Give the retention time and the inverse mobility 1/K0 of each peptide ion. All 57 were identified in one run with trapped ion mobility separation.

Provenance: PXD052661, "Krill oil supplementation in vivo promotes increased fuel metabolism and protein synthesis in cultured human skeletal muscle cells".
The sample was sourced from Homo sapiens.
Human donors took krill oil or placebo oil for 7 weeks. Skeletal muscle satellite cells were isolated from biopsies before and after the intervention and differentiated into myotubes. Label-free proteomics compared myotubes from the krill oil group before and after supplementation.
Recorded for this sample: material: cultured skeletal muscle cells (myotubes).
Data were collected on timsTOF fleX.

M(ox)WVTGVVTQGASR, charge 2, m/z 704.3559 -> 1/K0 0.885, RT 23.6 min
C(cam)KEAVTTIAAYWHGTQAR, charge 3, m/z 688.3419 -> 1/K0 0.903, RT 23.9 min
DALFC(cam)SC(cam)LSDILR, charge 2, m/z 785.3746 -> 1/K0 0.926, RT 50.3 min
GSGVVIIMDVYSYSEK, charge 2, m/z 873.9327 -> 1/K0 0.991, RT 42.6 min
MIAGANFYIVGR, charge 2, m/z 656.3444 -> 1/K0 0.862, RT 33.6 min
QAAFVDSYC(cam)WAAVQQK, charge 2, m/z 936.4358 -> 1/K0 1.022, RT 32.1 min
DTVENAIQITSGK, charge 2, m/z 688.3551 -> 1/K0 0.878, RT 25.3 min
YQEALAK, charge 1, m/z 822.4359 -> 1/K0 1.201, RT 8.6 min
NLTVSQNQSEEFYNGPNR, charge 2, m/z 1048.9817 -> 1/K0 1.042, RT 22.4 min
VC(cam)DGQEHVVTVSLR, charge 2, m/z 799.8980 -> 1/K0 0.961, RT 18.8 min
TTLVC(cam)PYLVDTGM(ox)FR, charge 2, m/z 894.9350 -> 1/K0 1.003, RT 37.9 min
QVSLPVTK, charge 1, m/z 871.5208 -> 1/K0 1.240, RT 17.0 min
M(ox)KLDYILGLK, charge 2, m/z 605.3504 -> 1/K0 0.886, RT 28.5 min
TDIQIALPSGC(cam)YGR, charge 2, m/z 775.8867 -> 1/K0 0.939, RT 31.8 min
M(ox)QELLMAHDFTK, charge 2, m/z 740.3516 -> 1/K0 0.948, RT 23.4 min
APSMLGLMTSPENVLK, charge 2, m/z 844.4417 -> 1/K0 0.978, RT 45.7 min
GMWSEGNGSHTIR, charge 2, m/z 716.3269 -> 1/K0 0.950, RT 13.1 min
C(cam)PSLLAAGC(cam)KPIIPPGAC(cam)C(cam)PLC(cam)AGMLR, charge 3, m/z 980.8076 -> 1/K0 0.971, RT 41.7 min
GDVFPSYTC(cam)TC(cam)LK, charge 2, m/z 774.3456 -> 1/K0 0.938, RT 28.0 min
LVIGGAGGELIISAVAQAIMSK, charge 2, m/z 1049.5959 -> 1/K0 1.135, RT 63.5 min
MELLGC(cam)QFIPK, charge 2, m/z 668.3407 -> 1/K0 0.894, RT 38.8 min
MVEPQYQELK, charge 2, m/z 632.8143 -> 1/K0 0.864, RT 19.4 min
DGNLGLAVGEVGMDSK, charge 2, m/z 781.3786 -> 1/K0 0.955, RT 32.1 min
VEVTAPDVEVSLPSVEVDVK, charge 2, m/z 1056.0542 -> 1/K0 1.083, RT 44.7 min
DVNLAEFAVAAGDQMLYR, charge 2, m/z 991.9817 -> 1/K0 1.040, RT 57.3 min
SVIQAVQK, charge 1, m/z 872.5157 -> 1/K0 1.242, RT 12.1 min
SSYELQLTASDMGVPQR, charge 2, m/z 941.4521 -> 1/K0 1.037, RT 32.3 min
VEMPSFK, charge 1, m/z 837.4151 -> 1/K0 1.210, RT 22.1 min
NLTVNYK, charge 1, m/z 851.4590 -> 1/K0 1.225, RT 13.2 min
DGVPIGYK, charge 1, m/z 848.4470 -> 1/K0 1.198, RT 17.4 min
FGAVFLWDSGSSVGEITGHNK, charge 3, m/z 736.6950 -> 1/K0 0.900, RT 41.0 min
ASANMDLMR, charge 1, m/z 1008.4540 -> 1/K0 1.277, RT 17.1 min
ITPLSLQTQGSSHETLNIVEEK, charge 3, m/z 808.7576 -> 1/K0 0.889, RT 31.0 min
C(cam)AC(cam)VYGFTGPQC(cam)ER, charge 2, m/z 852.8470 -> 1/K0 0.957, RT 21.8 min
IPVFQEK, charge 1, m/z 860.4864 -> 1/K0 1.211, RT 18.4 min
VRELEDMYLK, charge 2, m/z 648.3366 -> 1/K0 0.884, RT 21.0 min
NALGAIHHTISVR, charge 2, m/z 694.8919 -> 1/K0 0.917, RT 16.0 min
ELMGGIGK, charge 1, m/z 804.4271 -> 1/K0 1.183, RT 16.9 min
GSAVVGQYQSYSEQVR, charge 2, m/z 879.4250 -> 1/K0 0.965, RT 20.3 min
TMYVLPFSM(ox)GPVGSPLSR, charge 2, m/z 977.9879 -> 1/K0 1.012, RT 46.0 min
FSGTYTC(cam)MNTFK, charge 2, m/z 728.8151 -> 1/K0 0.907, RT 23.3 min
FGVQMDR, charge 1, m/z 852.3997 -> 1/K0 1.219, RT 16.1 min
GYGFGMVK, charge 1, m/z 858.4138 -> 1/K0 1.220, RT 21.6 min
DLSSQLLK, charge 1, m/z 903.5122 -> 1/K0 1.269, RT 25.6 min
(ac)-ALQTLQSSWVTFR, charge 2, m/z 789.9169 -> 1/K0 0.987, RT 55.5 min
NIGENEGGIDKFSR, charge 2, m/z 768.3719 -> 1/K0 0.908, RT 16.1 min
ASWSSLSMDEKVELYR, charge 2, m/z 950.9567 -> 1/K0 1.110, RT 31.4 min
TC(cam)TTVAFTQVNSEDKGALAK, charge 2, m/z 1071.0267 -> 1/K0 1.222, RT 21.5 min
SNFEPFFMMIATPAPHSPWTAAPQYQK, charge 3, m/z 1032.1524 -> 1/K0 0.932, RT 53.7 min
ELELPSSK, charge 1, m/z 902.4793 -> 1/K0 1.254, RT 17.4 min
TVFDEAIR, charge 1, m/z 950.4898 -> 1/K0 1.268, RT 22.5 min
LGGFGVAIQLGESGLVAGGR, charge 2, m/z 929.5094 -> 1/K0 1.032, RT 46.5 min
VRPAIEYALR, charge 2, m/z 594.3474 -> 1/K0 0.856, RT 19.6 min
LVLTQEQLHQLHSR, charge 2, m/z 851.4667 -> 1/K0 1.035, RT 18.0 min
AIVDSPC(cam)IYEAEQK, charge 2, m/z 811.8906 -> 1/K0 0.953, RT 24.5 min
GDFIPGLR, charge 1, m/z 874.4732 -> 1/K0 1.243, RT 28.2 min
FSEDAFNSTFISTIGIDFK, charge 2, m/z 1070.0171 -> 1/K0 1.105, RT 55.5 min